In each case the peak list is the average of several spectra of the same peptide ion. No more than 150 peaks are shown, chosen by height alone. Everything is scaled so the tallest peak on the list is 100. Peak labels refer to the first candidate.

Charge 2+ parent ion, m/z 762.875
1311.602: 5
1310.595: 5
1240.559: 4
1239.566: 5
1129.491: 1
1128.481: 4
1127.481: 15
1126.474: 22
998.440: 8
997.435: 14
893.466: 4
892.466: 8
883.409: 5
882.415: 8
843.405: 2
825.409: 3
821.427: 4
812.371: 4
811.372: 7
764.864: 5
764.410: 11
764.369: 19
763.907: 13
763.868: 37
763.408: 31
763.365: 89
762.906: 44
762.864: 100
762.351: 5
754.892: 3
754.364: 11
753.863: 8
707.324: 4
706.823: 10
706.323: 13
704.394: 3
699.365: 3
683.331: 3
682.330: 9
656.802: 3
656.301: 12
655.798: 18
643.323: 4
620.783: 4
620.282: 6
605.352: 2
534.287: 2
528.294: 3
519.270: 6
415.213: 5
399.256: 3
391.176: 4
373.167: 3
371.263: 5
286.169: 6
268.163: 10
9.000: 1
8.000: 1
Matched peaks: b3-H2O = 268.163 | b3 = 286.169 | a4 = 371.263 | y3-H2O = 373.167 | y3 = 391.176 | b4 = 399.256 | int(TAIE) = 415.213 | y4 = 519.270 | b5 = 528.294 | y10^2 = 620.282 | y10^2 iso1 = 620.783 | b6 = 643.323 | y11^2 = 655.798 | y11^2 iso1 = 656.301 | y11^2 iso2 = 656.802 | y5 = 682.330 | y5 iso1 = 683.331 | y12^2 = 706.323 | y12^2 iso1 = 706.823 | y12^2 iso2 = 707.324 | precursor-H2O^2 = 753.863 | precursor-H2O^2 iso1 = 754.364 | precursor^2 = 762.864 | precursor^2 iso1 = 763.365 | precursor^2 iso2 = 763.868 | precursor^2 iso3 = 764.369 | y6 = 811.372 | y6 iso1 = 812.371 | b8 = 843.405 | y7 = 882.415 | y7 iso1 = 883.409 | y8 = 997.435 | y8 iso1 = 998.440 | y9 = 1126.474 | y9 iso1 = 1127.481 | y9 iso2 = 1128.481 | y9 iso3 = 1129.491 | y10 = 1239.566 | y10 iso1 = 1240.559 | y11 = 1310.595 | y11 iso1 = 1311.602
Best candidate: LTAIEDAEYKEDK
Assignment confidence: secure
PTMs: none | Elemental formula: C66H105N15O26 | Residues the ladder does not order: E11-K13

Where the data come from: Origin (species): Zea mays. Fragmentation: CID.